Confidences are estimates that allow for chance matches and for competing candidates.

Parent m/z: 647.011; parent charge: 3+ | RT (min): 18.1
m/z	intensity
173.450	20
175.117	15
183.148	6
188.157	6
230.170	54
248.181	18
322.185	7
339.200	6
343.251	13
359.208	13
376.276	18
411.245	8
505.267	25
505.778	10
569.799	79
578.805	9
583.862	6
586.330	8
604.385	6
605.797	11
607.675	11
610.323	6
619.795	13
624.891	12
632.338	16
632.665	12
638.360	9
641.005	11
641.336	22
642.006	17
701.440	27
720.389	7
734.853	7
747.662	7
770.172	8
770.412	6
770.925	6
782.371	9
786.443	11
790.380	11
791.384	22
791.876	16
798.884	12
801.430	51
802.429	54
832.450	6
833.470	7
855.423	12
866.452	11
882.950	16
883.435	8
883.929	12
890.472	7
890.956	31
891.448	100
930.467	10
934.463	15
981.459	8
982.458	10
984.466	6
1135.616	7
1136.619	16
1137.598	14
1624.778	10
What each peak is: intact tag at 230.170; b1 at 343.251; y1 at 376.276; y8²⁺ at 569.799; y3 at 604.385; parent-H2O³⁺ at 641.005; parent-NH3³⁺ at 641.336; y4 at 701.440; y11²⁺ at 734.853; y12-NH3²⁺ at 790.380; y12²⁺ at 798.884; b5 at 801.430
Match: (tmt)-LQNTDEGTQPVEK(tmt) plus a sodium ion in place of a proton (+21.982 Da), site not determined
Probability: 90%

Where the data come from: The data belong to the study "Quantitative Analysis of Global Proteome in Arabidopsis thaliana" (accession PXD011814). The sample was obtained from Arabidopsis thaliana. Recorded for this sample: material: seedling. The digest was prepared with trypsin. Fragmentation was carried out by HCD, with Q Exactive as the instrument.